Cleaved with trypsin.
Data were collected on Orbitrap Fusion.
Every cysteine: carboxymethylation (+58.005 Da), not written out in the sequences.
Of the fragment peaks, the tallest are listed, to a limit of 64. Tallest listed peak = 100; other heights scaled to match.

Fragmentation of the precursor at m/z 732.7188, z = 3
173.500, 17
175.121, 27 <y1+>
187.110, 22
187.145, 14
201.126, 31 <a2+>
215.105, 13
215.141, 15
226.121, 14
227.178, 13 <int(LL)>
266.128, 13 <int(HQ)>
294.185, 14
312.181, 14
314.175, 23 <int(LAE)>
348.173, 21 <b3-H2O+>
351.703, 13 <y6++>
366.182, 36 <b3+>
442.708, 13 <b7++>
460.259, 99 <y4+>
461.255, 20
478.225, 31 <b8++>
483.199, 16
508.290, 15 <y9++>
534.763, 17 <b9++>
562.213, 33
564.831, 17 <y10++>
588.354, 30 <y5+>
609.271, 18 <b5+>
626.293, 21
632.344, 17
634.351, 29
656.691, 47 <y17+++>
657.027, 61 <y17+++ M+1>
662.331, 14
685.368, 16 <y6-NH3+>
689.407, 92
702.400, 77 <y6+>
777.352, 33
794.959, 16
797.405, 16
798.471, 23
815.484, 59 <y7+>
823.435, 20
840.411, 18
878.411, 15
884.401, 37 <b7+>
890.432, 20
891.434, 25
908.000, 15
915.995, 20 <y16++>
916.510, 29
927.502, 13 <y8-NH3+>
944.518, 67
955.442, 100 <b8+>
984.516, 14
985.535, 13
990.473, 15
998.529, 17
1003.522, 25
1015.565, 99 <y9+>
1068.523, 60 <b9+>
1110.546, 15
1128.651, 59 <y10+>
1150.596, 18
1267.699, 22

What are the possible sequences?
DIHQDFQALLAELNKPSTR
Conf.: very high
Other candidates: none found